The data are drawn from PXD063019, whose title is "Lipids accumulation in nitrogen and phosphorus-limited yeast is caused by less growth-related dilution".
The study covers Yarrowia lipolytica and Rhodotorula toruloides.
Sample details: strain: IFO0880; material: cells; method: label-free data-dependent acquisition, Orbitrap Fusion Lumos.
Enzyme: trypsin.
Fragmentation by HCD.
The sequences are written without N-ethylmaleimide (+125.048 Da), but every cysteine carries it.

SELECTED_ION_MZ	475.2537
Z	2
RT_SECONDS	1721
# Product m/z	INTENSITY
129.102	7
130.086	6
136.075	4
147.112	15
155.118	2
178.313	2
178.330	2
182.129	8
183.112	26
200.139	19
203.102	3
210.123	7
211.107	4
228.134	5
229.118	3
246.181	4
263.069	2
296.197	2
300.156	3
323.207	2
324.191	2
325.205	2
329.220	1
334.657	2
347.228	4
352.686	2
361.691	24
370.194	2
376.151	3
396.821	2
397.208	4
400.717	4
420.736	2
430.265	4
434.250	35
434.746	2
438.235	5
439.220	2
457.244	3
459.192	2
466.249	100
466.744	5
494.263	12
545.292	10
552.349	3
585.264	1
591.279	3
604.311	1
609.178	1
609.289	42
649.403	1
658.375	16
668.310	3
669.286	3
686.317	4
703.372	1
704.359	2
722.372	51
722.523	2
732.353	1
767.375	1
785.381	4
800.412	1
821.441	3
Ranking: {"QVLDM[+15.9949]TVK": 0.99}
Mods: oxidation on M5; Elemental formula: C40H72N10O14S; Monoisotopic mass: 948.4950 Da; Precursor error: -2.3 ppm; Matched intensity: 74%; Bonds covered: 7 of 7
Interpreted peaks:
m/z 147.112: y(1)
m/z 246.181: y(2)
m/z 347.228: y(3)
m/z 494.263: y(4)
m/z 609.289: y(5)
m/z 722.372: y(6)
m/z 361.691: y(6)^2+
m/z 821.441: y(7)
m/z 228.134: b(2)
m/z 129.102: y(1)-18
m/z 130.086: y(1)-17
m/z 329.220: y(3)-18
m/z 430.265: y(4)-64
m/z 545.292: y(5)-64
m/z 591.279: y(5)-18
m/z 658.375: y(6)-64
m/z 704.359: y(6)-18
m/z 352.686: y(6)-18^2+
m/z 210.123: b(2)-18
m/z 211.107: b(2)-17
m/z 323.207: b(3)-18
m/z 324.191: b(3)-17
m/z 438.235: b(4)-18
m/z 439.220: b(4)-17
m/z 585.264: b(5)-18
m/z 686.317: b(6)-18
m/z 785.381: b(7)-18
m/z 200.139: a(2)
m/z 466.249: prec-18^2+
m/z 466.744: prec-17^2+
m/z 229.118: internal LD
m/z 263.069: internal DM[+15.9949]
m/z 376.151: internal LDM[+15.9949]